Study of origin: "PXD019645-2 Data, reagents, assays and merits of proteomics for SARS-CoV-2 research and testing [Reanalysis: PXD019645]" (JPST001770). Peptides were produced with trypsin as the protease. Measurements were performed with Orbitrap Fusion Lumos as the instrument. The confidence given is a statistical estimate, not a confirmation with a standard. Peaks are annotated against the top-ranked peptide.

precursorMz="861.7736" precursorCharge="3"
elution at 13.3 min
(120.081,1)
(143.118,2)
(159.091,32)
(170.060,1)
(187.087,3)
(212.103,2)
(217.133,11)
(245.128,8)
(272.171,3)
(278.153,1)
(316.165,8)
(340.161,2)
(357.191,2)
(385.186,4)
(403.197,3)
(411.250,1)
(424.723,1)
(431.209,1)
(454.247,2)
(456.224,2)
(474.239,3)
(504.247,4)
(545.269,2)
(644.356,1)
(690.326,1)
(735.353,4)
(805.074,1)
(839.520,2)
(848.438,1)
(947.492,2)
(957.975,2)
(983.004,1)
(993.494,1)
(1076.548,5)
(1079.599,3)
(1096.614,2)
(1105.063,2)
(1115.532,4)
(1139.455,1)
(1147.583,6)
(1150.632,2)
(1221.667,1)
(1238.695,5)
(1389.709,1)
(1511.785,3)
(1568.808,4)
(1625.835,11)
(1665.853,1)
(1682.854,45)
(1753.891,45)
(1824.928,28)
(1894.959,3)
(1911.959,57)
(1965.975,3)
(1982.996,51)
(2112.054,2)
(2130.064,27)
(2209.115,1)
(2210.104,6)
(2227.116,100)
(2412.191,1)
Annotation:
mz,ion
272.171,y2
839.520,y7
1096.614,y10
1238.695,y12
1511.785,y15
1568.808,y16
1625.835,y17
1682.854,y18
1753.891,y19
1824.928,y20
1911.959,y21
1982.996,y22
2130.064,y23
2227.116,y24
805.074,y25^3+
357.191,b3
454.247,b4
411.250,y3-NH3
1079.599,y10-NH3
1150.632,y11-NH3
1221.667,y12-NH3
1965.975,y22-NH3
983.004,y22-H2O^2+
2112.054,y23-H2O
2209.115,y24-H2O
2210.104,y24-NH3
1105.063,y24-H2O^2+
143.118,a2
217.133,internal PF-CO
245.128,internal PF
316.165,internal PFA
403.197,internal PFAS
431.209,internal WPF
545.269,internal PFASAA
120.081,imm(F)
159.091,imm(W)
Match: GLWPFASAAGGGGSEAAGAEQALVRPR (high, 99%)
Formula: C113H175N35O35
Calculated monoisotopic mass: 2582.2990 Da
Error: -0.0 ppm
Share of listed intensity explained: 89%
Measured neutral mass: 2582.299 Da
Stretches of unproven order: G1-L2, G13-E15, G18-E20, Q21-R25, P26-R27